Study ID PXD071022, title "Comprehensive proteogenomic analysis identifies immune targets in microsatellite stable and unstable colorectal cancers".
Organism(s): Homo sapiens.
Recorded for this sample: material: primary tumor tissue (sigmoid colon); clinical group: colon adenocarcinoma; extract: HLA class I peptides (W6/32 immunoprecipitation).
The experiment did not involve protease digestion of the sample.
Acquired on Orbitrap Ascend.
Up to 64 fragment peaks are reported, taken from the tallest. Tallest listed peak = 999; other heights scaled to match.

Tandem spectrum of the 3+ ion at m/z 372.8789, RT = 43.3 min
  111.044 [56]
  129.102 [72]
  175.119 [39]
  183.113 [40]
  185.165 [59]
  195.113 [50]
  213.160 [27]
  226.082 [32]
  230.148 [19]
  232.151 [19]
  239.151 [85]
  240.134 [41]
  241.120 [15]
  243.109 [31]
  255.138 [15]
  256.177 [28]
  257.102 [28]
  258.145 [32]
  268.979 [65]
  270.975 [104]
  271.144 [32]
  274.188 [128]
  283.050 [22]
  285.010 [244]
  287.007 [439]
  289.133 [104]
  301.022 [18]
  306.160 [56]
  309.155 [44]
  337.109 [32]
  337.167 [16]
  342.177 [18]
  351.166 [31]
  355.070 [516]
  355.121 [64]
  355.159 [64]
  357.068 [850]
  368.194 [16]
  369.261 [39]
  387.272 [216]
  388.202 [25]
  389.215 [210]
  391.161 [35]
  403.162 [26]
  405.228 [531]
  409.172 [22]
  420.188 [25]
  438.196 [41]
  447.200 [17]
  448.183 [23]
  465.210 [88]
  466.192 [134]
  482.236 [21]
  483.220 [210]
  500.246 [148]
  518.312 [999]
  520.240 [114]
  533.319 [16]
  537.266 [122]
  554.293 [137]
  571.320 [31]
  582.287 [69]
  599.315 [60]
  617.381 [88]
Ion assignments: {"a2+": 230.15, "b2-H2O+": 240.13, "b2-NH3+": 241.12, "b2+": 258.15, "y2-NH3+": 289.13, "y2+": 306.16, "int(NQV)": 342.18, "b3-NH3+": 355.16, "int(IVR)": 369.26, "y3-NH3+": 388.20, "y3+": 405.23, "b4-H2O+": 482.24, "b4-NH3+": 483.22, "b4+": 500.25, "y4+": 518.31, "a5+": 571.32, "b5-NH3+": 582.29, "b5+": 599.32, "y5+": 617.38}
Potential peptides:
- KENQVIVRM (99%)
Mods: none
Calculated mass: 1115.6121 Da
Precursor error: +2.5 ppm
Bond coverage: 5 of 8
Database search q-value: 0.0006
Source protein: Epithelial splicing regulatory protein 1 (ESRP1, Q6NXG1)
Order not fixed by the main ion series: K1-E2, N3-Q4, R8-M9